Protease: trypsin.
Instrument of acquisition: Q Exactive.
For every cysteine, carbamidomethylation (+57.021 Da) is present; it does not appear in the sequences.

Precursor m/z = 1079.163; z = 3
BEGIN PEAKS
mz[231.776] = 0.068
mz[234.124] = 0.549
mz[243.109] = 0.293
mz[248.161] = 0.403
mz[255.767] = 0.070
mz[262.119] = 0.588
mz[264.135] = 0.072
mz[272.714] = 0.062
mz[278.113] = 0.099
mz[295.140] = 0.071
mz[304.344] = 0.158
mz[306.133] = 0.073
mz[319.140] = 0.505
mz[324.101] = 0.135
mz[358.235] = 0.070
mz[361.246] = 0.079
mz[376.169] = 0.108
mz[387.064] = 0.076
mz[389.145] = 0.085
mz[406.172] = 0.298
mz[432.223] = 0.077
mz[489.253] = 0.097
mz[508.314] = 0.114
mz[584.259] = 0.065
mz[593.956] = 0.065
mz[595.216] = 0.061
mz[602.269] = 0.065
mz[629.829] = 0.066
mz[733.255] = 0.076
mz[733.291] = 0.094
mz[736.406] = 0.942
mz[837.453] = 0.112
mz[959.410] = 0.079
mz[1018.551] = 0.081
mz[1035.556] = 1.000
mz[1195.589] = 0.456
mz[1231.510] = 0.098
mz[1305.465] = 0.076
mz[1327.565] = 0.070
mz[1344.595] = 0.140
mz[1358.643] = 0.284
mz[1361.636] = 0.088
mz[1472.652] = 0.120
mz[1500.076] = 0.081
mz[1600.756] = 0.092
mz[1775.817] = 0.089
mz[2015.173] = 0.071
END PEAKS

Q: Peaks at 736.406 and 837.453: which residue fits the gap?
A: Spacing 101.047 -> threonine (T), residue mass 101.048.

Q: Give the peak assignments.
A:
| m/z | ion |
|---|---|
| 234.124 | a2 |
| 243.109 | internal-NQ |
| 248.161 | y2 |
| 262.119 | b2 |
| 278.113 | internal-YN |
| 319.140 | b3 |
| 324.101 | internal-YC |
| 361.246 | y3 |
| 376.169 | internal-PMF |
| 406.172 | internal-QYN |
| 432.223 | b4 |
| 489.253 | internal-PMFL |
| 508.314 | y4 |
| 736.406 | y6 |
| 837.453 | y7 |
| 959.410 | b8 |
| 1035.556 | y9 |
| 1195.589 | y10 |
| 1231.510 | b11 |
| 1327.565 | b12-NH3 |
| 1344.595 | b12 |
| 1358.643 | y11 |
| 1472.652 | b13 |
| 1600.756 | y13 |

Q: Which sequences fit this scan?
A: NFGLCTEHTGNLQYNQYCPTTPMFLTK
Reliability: near certain

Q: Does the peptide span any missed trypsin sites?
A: No, none.

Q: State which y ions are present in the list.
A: y2, y3, y4, y6, y7, y9, y10, y11 and y13.

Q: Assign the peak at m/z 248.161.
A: m/z 248.161 is y2: the last 2 residues (TK), charge 1+.

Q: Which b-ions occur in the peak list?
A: b2, b3, b4, b8, b11, b12 and b13.